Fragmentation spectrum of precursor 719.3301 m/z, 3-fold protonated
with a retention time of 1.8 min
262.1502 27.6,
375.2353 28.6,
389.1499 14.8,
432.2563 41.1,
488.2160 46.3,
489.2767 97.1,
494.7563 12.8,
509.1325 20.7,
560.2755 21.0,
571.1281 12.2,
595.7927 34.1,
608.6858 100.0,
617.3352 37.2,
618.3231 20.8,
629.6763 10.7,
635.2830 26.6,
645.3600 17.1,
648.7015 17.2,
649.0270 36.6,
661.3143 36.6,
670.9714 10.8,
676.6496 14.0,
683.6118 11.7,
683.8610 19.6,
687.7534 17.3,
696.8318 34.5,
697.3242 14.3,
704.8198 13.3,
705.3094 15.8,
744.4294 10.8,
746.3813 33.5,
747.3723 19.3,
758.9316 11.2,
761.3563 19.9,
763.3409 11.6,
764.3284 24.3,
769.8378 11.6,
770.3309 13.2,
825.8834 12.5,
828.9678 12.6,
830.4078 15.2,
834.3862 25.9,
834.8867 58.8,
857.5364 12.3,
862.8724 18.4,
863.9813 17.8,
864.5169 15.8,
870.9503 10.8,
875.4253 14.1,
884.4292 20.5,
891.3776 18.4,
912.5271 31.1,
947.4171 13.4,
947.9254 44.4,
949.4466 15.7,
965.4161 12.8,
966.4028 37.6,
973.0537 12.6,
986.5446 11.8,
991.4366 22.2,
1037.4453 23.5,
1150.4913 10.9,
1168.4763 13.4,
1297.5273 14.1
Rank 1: GAMEVFQ[Deamidated]AMAMQ[Deamidated]LEQGGLSR 50%; alternatively GAMEVFQ[Deamidated]AMAMQLEQ[Deamidated]GGLSR 5%
Assigned peaks (top candidate):
489.2767 → y_5
834.8867 → y_15^2
488.2160 → b_5
432.2563 → y_4
966.4028 → b_9
617.3352 → y_6
661.3143 → y_12^2
696.8318 → y_13^2
595.7927 → y_11^2
746.3813 → y_7
375.2353 → y_3
262.1502 → y_2
635.2830 → b_6
764.3284 → b_7
1037.4453 → b_10
560.2755 → y_10^2
884.4292 → y_16^2
761.3563 → y_14^2
389.1499 → b_4
875.4253 → y_16-H2O^2
1297.5273 → b_12
676.6496 → y_18^3
1168.4763 → b_11
494.7563 → y_9^2
825.8834 → y_15-H2O^2

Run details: The study develops a proteomic stable isotope probing method that identifies and quantifies 15N incorporation into thousands of proteins from microbial community samples. It was validated with acid mine drainage biofilm standards of known 15N enrichment and then used to follow 15N flow from established into regrowing biofilms over time. These runs are repeat injections of one dynamic SIP sample at the first time point. Sample conditions: organism: acid mine drainage microbial community; material: biofilm; time: time point 0; setting: laboratory bioreactor, 40 °C, aerobic. Digest: trypsin. Instrument and fragmentation method: LTQ Orbitrap Velos, CID.